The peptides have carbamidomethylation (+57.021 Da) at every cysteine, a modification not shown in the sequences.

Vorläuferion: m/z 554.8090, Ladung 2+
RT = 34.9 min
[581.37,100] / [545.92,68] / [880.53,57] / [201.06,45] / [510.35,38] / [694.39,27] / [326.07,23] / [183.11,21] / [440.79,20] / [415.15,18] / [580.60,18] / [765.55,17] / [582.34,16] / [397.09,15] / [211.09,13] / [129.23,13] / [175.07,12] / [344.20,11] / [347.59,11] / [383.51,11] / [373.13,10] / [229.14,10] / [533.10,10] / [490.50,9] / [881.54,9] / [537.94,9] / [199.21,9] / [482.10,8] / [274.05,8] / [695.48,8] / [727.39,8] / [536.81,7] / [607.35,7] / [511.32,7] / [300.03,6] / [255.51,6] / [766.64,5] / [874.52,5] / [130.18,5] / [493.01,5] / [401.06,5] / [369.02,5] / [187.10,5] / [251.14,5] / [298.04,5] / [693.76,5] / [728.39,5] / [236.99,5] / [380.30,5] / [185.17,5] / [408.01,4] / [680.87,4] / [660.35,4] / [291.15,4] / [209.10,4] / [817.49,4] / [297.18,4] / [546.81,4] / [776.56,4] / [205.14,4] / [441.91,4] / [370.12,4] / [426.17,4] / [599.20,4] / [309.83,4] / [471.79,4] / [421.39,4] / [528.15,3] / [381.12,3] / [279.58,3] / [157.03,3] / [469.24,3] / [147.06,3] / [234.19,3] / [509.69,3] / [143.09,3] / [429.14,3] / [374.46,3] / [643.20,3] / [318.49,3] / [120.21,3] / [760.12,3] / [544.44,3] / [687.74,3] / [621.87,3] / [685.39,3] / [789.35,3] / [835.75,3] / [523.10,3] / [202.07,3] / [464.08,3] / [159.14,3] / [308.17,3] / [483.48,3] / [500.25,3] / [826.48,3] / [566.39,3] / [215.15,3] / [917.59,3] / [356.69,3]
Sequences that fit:
  EVDAIAHVVR, very strong, 99%
PTMs: none
Formula: C48H81N15O15
Calculated mass: 1107.6037 Da
Share of listed intensity explained: 60%
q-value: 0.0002
Observed mass: 1107.603 Da
Order not fixed by the main ion series: none
Annotated peaks: y1 = 175.07 | a2 = 201.06 | b2-H2O = 211.09 | b2 = 229.14 | b3-H2O = 326.07 | b3 = 344.20 | y3 = 373.13 | y7²⁺ = 383.51 | b4-H2O = 397.09 | b4 = 415.15 | y8²⁺ = 440.79 | y9²⁺ = 490.50 | y4 = 510.35 | y4 iso1 = 511.32 | precursor-H2O²⁺ = 545.92 | y5 = 581.37 | y5 iso1 = 582.34 | y6 = 694.39 | y6 iso1 = 695.48 | y7 = 765.55 | y7 iso1 = 766.64 | b8-H2O = 817.49 | y8 = 880.53 | y8 iso1 = 881.54

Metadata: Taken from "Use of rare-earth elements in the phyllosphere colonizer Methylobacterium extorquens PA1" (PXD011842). Derived from Methylorubrum extorquens PA1. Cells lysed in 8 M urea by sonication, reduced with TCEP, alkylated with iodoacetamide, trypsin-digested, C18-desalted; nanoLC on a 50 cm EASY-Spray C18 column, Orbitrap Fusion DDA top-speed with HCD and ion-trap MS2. Sample details: strain: PA1; material: bacterial cells. Proteolytic enzyme: trypsin. Acquisition details: instrument Orbitrap Fusion, fragmentation HCD. The fragment scans are low resolution (about ±0.5 m/z).